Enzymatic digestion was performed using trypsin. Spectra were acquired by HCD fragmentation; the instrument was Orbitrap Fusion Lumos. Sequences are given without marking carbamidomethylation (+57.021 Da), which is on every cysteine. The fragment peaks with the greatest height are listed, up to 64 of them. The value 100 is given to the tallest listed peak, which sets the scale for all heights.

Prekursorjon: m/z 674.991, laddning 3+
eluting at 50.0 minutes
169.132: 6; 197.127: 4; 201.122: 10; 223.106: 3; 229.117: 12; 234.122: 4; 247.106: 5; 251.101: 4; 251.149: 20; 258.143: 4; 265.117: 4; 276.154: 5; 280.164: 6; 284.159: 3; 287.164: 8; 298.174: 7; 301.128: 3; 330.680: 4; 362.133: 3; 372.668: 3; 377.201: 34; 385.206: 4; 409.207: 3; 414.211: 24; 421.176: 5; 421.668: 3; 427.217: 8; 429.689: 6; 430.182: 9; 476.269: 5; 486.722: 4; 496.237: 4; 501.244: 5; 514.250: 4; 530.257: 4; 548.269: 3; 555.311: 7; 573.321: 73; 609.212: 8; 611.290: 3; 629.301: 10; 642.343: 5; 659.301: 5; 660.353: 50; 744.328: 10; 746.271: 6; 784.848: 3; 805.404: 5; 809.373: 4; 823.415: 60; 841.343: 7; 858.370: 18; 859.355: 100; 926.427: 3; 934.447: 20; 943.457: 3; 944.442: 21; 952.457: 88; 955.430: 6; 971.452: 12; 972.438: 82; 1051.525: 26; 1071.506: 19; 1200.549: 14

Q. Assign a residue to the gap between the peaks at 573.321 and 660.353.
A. It works out to 87.032, which fits serine (S) (residue mass 87.032).

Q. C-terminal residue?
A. K = lysine.

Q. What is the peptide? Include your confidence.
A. IHYSQN[+0.9840]DLVEYSPVTEK (very strong, 98%)

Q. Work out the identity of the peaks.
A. b7 (859.355), y8 (952.457), b8 (972.438), y5 (573.321), y7 (823.415), y6 (660.353), y3 (377.201), y9 (1051.525), b3 (414.211), a8 (944.442), y8-H2O (934.447), b2 (251.149), b9 (1071.506), b10 (1200.549), DL internal (229.117), VT internal (201.122), b6 (744.328), b5 (629.301), b7²⁺ (430.182), y5²⁺ (287.164), PVTE internal (427.217), PVT internal (298.174), b7-H2O (841.343), y5-H2O (555.311), PVT-H2O internal (280.164), PV-CO internal (169.132), y4 (476.269), b4 (501.244), y7-H2O (805.404), y2 (276.154), y6-H2O (642.343), b7-H2O²⁺ (421.176), PV internal (197.127), y2-H2O (258.143), YS internal (251.101), b8²⁺ (486.722), y6²⁺ (330.680), SPVT internal (385.206), HY internal (301.128), b5-H2O (611.290), SPV internal (284.159), b7-NH3²⁺ (421.668), b6²⁺ (372.668), YS-CO internal (223.106)

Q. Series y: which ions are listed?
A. y2, y3, y4, y5, y6, y7, y8 and y9.